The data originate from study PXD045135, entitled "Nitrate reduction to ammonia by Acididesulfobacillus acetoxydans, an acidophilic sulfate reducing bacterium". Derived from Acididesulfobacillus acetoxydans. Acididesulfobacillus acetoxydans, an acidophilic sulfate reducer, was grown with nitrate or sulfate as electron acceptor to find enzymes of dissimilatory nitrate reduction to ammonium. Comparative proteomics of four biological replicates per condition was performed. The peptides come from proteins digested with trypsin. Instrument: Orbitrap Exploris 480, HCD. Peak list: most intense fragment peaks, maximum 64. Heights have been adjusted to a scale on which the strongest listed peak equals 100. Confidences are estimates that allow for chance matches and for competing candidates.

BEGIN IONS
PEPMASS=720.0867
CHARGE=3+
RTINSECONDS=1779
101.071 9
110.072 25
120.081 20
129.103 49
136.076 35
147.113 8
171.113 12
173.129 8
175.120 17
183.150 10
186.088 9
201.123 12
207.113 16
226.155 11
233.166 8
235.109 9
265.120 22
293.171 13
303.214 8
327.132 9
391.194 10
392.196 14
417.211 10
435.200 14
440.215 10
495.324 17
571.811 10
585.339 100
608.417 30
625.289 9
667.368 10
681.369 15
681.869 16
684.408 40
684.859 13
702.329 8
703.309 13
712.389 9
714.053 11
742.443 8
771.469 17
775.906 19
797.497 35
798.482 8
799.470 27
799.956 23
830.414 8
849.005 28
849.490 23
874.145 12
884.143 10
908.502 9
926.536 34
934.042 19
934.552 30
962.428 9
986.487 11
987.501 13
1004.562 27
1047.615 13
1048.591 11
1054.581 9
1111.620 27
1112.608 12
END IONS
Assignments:
mz,ion
101.071,imm(Q)
175.120,y1
226.155,b2
293.171,y5 2+
327.132,internal PGDG
440.215,internal PGDGI
495.324,b5
585.339,y5
608.417,b6
667.368,y6-NH3
681.369,b14 2+
681.869,b14 2+ M+1
684.408,y6
775.906,y15 2+
797.497,y7
908.502,y8-H2O
926.536,y8
934.552,b10
1047.615,b11
1054.581,y9
1111.620,y10
Putative peptide: PKVAVLPGDGIGQEIVPEAIR
P(correct): 0.99
Elemental formula: C97H164N26O29; Calculated mass: 2157.2158 Da; Error: +10.4 ppm; Matched intensity: 43%; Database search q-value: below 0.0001; Protein's organism: Acididesulfobacillus acetoxydans; Observed mass: 2157.238 Da; Stretches of unproven order: P1-K2, V3-V5, P7-G10, P17-I20